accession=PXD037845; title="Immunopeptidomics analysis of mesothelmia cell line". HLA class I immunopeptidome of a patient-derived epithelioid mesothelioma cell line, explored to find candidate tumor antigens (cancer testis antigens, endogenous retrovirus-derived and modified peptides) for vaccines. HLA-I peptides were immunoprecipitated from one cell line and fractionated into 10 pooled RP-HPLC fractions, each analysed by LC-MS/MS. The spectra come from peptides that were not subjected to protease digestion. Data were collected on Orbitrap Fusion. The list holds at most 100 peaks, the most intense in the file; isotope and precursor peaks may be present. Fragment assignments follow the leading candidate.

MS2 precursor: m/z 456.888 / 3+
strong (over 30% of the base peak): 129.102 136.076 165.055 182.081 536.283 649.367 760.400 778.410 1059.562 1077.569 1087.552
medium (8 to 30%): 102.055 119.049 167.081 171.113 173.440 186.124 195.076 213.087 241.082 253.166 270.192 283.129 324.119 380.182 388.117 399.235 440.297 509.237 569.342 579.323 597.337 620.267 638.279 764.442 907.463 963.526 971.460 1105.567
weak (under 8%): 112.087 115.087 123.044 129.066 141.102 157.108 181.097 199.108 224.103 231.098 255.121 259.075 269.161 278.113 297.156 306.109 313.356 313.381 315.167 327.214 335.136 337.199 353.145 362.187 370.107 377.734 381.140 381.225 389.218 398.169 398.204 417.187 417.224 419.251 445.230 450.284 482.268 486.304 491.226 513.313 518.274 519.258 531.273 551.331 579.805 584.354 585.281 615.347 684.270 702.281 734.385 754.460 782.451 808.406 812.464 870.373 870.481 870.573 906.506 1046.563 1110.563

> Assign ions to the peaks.
182.081	y1
283.129	y2
380.182	y3
536.283	y4
649.367	y5
778.410	y6
906.506	y7
963.526	y8
482.268	y8++
1110.563	y9
417.187	b7++
518.274	y4-H2O
519.258	y4-NH3
760.400	y6-H2O
1046.563	y9-CH4SO
241.082	b2-H2O
388.117	b3-H2O
702.281	b6-H2O
971.460	b8-H2O
585.281	b10-H2O++
102.055	a1
231.098	a2
171.113	int(PT-CO)
181.097	int(PT-H2O)
186.124	int(GK)
199.108	int(PT)
270.192	int(IR)
297.156	int(GKE-H2O)
315.167	int(GKE)
381.225	int(EIR-H2O)
399.235	int(EIR)
112.087	R-NH3 immonium
136.076	Y immonium

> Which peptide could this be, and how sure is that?
EEM[Oxidation]GKEIRPTY
Match confidence: secure, 99%
Close rivals: none

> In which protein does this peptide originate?
Cyclin-dependent kinase 2-associated protein 2 (CDK2AP2, O75956), residues 82 to 92.

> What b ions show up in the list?
b7.

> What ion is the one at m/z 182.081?
The peak at m/z 182.081 is assigned to y1, which represents the last residue (Y), charge 1+.